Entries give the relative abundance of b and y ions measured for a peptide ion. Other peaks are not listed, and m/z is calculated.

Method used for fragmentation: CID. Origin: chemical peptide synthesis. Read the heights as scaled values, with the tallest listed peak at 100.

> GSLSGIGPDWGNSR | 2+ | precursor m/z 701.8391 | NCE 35
258.1448	1	b3
262.1510	1	y2
345.1768	3	b4
376.1939	1	y3
402.1983	2	b5
416.1908	1	y7++
433.2154	10	y4
444.7016	2	y8++
501.2436	3	y9++
515.2824	11	b6
529.7543	2	y10++
572.3038	7	b7
573.2703	10	y11++
619.2947	10	y5
629.8124	6	y12++
669.3566	2	b8
673.3284	7	y13++
734.3217	2	y6
784.3835	4	b9
831.3744	40	y7
888.3959	100	y8
970.4629	5	b10
1001.4799	9	y9
1027.4844	1	b11
1058.5013	13	y10
1141.5272	1	b12
1145.5334	4	y11
1228.5593	1	b13
1258.6174	1	y12

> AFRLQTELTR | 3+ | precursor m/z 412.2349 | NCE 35
175.1190	6	y1
195.1290	6	y3++
219.1128	15	b2
244.6526	2	b4++
259.6503	3	y4++
276.1666	27	y2
308.6819	59	b5++
310.1741	28	y5++
359.2057	21	b6++
374.2034	2	y6++
375.2139	9	b3
389.2507	100	y3
423.7271	31	b7++
430.7455	5	y7++
480.2691	10	b8++
488.2980	6	b4
508.7960	60	y8++
518.2933	44	y4
530.7929	3	b9++
582.3302	25	y9++
616.3566	26	b5
619.3409	59	y5
717.4042	8	b6
747.3995	1	y6
846.4468	3	b7
860.4836	1	y7

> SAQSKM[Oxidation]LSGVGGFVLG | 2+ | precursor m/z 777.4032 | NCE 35
287.1350	1	b3
288.1918	2	y3
374.1670	2	b4
425.2104	1	b8++
435.2602	1	y4
492.2816	2	y5
502.2620	4	b5
503.2553	2	b10++
531.7661	1	b11++
549.3031	21	y6
560.2768	4	b12++
633.8110	31	b13++
634.3394	31	y13++
648.3715	5	y7
649.2974	6	b6
683.3452	65	b14++
698.3687	12	y14++
705.3930	18	y8
733.8872	1	y15++
739.8872	100	b15++
762.3815	22	b7
792.4250	11	y9
849.4135	25	b8
905.5091	4	y10
906.4349	8	b9
1005.5034	94	b10
1052.5444	5	y11
1062.5248	11	b11
1119.5463	7	b12
1180.6394	2	y12
1266.6147	15	b13
1267.6715	10	y13
1365.6831	5	b14
1395.7301	1	y14

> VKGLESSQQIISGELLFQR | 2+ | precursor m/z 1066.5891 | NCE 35
303.1775	2	y2
398.2762	1	b4
450.2459	15	y3
479.2536	1	b9++
527.3188	6	b5
563.3300	17	y4
588.3428	1	y10++
592.3377	1	b11++
614.3508	4	b6
652.3721	1	y11++
664.3644	1	b13++
676.4141	29	y5
701.3828	5	b7
716.4014	2	y12++
785.4278	1	b15++
803.4334	1	y14++
805.4567	8	y6
829.4414	10	b8
862.4781	39	y7
867.9547	1	y15++
915.5040	2	b17++
924.4967	2	y16++
949.5101	100	y8
953.0074	4	y17++
957.5000	24	b9
979.5333	4	b18++
1062.5942	6	y9
1070.5841	4	b10
1175.6783	37	y10
1183.6681	45	b11
1270.7002	17	b12
1303.7368	30	y11
1327.7216	4	b13
1431.7954	14	y12
1456.7642	15	b14
1518.8275	18	y13
1569.8483	13	b15
1605.8595	34	y14
1682.9324	17	b16
1734.9021	14	y15
1830.0007	12	b17
1847.9862	2	y16
1905.0076	10	y17
1958.0593	10	b18

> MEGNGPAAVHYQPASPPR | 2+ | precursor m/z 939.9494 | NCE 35
272.1717	1	y2
318.1118	1	b3
369.2245	18	y3
432.1548	1	b4
456.2565	6	y4
482.7189	1	b10++
489.1762	3	b5
527.2936	5	y5
564.2505	3	b11++
576.3015	1	y10++
586.2289	1	b6
611.8200	1	y11++
624.3464	82	y6
628.2798	1	b12++
657.2661	1	b7
695.8649	11	y13++
712.3248	3	b14++
728.3032	2	b8
752.4050	36	y7
781.3972	8	y15++
804.3672	2	b16++
809.9079	39	y16++
827.3716	5	b9
874.4291	6	y17++
915.4683	54	y8
964.4305	19	b10
1052.5272	100	y9
1127.4939	26	b11
1151.5956	41	y10
1222.6327	18	y11
1255.5525	54	b12
1293.6698	2	y12
1352.6052	2	b13
1390.7227	8	y13
1423.6423	4	b14
1447.7440	4	y14
1510.6743	24	b15
1607.7271	1	b16
1747.8511	1	y17

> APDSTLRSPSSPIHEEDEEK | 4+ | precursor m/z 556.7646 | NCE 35
169.0972	1	b2
203.1026	1	y3++
276.1554	6	y2
284.1241	2	b3
325.1374	1	y5++
343.4892	3	y8+++
371.1561	3	b4
371.1981	3	b7++
405.1980	3	y3
414.7141	2	b8++
433.8615	1	y11+++
458.1881	10	y7++
463.2405	1	b9++
466.2124	2	y12+++
472.2038	6	b5
482.9160	6	b14+++
495.2231	2	y13+++
506.7565	2	b10++
520.2249	2	y4
525.9302	4	b15+++
550.2725	2	b11++
563.2566	2	y9++
584.9515	8	y15+++
585.2878	8	b6
598.7990	3	b12++
607.2867	8	b17+++
618.6340	10	y16+++
649.2675	3	y5
650.2886	23	y11++
650.3010	23	b18+++
655.3409	2	b13++
685.9870	100	y18+++
693.3151	3	b19+++
698.8150	5	y12++
718.3380	17	y19+++
723.8704	1	b14++
741.3890	1	b7
742.3310	7	y13++
778.3101	6	y6
788.3917	1	b15++
820.3815	1	y14++
828.4210	1	b8
910.4265	2	b17++
915.3690	2	y7
925.4738	1	b9
927.4474	1	y16++
970.9634	1	y17++
974.9478	1	b18++
1012.5058	1	b10
1028.4531	1	y8
1028.4769	1	y18++
1039.4691	1	b19++
1099.5378	1	b11
1125.5059	1	y9
1212.5378	1	y10

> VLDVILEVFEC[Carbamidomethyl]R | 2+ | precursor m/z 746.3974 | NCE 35
213.1598	1	b2
328.1867	13	b3
335.1496	24	y2
427.2551	18	b4
464.1922	56	y3
476.7315	1	y7++
533.2735	1	y8++
540.3392	34	b5
611.2606	100	y4
640.3212	2	y10++
653.4232	35	b6
696.8632	2	y11++
710.3290	45	y5
782.4658	34	b7
839.3716	64	y6
881.5342	62	b8
952.4557	68	y7
1028.6027	48	b9
1065.5398	33	y8
1157.6453	23	b10
1164.6082	5	y9
1279.6351	10	y10
1317.6759	7	b11
1392.7191	1	y11

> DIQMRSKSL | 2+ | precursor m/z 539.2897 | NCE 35
219.1339	12	y2
229.1183	10	b2
347.2289	1	y3
357.1768	7	b3
361.2049	1	y6++
366.1789	1	b6++
425.2342	29	y7++
430.2263	16	b7++
434.2609	4	y4
473.7424	100	b8++
481.7762	68	y8++
488.2173	2	b4
590.3621	5	y5
644.3185	10	b5
721.4025	19	y6
731.3505	7	b6
849.4611	16	y7
859.4454	40	b7
946.4775	2	b8
962.5452	1	y8

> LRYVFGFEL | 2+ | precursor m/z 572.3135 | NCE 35
261.1445	12	y2
270.1924	5	b2
368.7107	1	b6++
408.2129	4	y3
433.2558	4	b3
442.2449	14	b7++
465.2344	10	y4
506.7662	100	b8++
515.7715	1	y8++
532.3242	29	b4
612.3028	21	y5
679.3926	29	b5
711.3712	2	y6
736.4141	8	b6
874.4345	9	y7
883.4825	47	b7
1012.5251	27	b8
1030.5356	1	y8